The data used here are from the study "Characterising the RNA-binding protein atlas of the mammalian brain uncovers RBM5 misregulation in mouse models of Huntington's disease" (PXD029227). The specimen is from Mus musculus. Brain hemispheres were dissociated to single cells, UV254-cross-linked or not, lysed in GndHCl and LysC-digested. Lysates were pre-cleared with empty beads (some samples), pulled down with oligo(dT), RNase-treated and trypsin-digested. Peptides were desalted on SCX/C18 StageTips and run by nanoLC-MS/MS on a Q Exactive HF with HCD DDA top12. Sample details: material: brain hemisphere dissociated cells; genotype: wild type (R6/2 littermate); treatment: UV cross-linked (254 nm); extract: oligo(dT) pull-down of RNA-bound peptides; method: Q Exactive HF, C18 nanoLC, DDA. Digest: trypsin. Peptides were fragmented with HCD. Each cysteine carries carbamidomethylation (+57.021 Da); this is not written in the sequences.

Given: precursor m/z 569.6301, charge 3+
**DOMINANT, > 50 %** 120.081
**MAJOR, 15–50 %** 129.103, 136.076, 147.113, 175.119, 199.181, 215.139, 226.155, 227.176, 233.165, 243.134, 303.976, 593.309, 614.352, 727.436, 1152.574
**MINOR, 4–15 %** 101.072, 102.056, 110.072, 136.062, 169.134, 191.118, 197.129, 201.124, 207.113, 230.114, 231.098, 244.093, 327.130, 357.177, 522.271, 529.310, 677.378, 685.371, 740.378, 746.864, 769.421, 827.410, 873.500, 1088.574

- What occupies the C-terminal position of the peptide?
  Arginine, symbol R.

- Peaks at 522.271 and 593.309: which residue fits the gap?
  The difference is 71.038, which corresponds to alanine (A), residue mass 71.037.

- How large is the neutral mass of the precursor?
  Evaluating 3 × (m/z − 1.00728) gives 1705.868 Da.

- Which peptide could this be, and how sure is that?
  #1 LESPKPVESFASM(ox)LR 99%

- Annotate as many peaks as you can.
  102.056 -> imm. E; 120.081 -> imm. F; 175.119 -> y1; 215.139 -> a2; 243.134 -> b2; 522.271 -> y4; 529.310 -> y5-CH4SO; 593.309 -> y5; 740.378 -> y6; 827.410 -> y7; 1088.574 -> y10-CH4SO; 1152.574 -> y10

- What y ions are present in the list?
  y1, y4, y5, y6, y7 and y10.